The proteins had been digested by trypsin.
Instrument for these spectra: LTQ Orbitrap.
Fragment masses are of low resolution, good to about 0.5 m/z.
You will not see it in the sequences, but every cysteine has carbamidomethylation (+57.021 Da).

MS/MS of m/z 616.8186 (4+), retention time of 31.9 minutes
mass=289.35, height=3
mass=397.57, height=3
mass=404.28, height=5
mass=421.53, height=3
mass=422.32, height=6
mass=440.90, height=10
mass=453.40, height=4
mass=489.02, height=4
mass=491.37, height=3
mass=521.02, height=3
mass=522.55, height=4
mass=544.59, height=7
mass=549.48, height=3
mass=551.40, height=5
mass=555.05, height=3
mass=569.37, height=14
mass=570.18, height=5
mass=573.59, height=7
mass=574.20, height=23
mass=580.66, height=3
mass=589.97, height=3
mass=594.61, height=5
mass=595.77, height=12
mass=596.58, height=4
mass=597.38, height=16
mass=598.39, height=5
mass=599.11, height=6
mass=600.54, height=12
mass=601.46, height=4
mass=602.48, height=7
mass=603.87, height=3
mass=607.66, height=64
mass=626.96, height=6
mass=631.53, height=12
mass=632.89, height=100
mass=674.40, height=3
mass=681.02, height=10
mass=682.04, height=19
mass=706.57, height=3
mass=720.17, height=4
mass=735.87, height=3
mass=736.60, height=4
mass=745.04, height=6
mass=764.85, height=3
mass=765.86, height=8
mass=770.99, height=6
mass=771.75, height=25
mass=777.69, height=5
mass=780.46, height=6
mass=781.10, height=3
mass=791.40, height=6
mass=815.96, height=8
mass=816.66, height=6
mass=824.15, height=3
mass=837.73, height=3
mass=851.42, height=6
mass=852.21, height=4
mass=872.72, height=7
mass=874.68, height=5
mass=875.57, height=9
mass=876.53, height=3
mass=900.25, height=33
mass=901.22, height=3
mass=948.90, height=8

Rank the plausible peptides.
GDK[+6.0201]DFPPAAAQVAHQK[+6.0201]PHASMDK[+6.0201]
Conf.: 99%

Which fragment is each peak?
y7	791.40
y10^2+	595.77
y11^2+	631.53
y12^2+	681.02
y17^2+	900.25
y17^3+	600.54
y18^3+	632.89
y19^3+	682.04
b4	422.32
b5	569.37
b5 13C	570.18

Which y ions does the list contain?
y7, y10, y11, y12, y17, y18 and y19.

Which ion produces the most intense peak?
The peak at m/z 632.89 is the ion y18^3+, which here means the last 18 residues (PPAAAQVAHQKPHASMDK), charge 3+.

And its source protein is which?
Death-associated protein 1 (Dap, Q91XC8), residues 66 to 88.

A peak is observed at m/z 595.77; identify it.
The peak at m/z 595.77 comes from y10^2+, that is, the last 10 residues (HQKPHASMDK), charge 2+.